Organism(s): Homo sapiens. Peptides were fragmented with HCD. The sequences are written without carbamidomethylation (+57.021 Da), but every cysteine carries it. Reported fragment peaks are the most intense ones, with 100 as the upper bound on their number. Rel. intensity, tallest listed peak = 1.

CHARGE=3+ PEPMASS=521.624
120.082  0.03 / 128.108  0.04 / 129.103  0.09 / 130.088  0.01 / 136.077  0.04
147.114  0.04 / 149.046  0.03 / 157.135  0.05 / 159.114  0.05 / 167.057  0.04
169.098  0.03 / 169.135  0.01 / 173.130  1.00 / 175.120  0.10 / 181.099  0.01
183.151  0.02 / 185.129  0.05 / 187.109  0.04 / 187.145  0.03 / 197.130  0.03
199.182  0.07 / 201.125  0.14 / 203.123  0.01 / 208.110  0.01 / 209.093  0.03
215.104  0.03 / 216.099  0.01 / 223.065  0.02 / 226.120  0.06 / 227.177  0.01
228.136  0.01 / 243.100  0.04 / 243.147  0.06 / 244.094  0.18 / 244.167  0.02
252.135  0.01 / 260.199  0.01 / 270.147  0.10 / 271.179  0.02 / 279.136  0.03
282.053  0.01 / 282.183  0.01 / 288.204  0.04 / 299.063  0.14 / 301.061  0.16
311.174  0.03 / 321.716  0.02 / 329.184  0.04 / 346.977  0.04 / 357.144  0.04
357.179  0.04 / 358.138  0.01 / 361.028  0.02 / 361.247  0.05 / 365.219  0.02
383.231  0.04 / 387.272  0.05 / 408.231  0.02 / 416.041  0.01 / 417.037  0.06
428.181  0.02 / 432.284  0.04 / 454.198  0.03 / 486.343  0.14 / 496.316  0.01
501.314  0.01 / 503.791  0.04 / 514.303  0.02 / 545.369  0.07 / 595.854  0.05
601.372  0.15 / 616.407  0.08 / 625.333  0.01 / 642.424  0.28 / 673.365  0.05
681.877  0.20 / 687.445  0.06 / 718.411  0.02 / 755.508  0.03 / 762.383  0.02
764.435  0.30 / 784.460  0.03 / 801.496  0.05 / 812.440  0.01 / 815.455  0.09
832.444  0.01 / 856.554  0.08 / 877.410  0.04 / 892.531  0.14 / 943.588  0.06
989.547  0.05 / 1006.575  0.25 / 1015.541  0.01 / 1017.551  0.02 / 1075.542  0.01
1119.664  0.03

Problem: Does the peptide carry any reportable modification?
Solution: None to report.

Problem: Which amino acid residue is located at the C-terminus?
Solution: Arginine, R.

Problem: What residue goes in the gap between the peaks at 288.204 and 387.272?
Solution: Here the gap is 99.068, a match for valine (V) with its residue mass of 99.068.

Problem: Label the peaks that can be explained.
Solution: y(1) 175.120, y(2) 288.204, y(3) 387.272, y(4) 486.343, y(5) 601.372, y(6) 764.435, y(7) 892.531, y(8) 1006.575, y(8)^2 503.791, y(9) 1119.664, y(10)^2 595.854, y(12)^2 681.877, b(2) 201.125, y(2)-NH3 271.179, y(8)-NH3 989.547, y(12)-NH3^2 673.365, a(2) 173.130, int. AI-CO 157.135, int. AI 185.129, int. DV-CO 187.109, int. DV 215.104, int. IN 228.136, int. NK 243.147, int. GDA 244.094, int. LGDA 357.179, Imm-Y 136.077

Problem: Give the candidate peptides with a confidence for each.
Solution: SLGDAINKYDVVIR (very strong)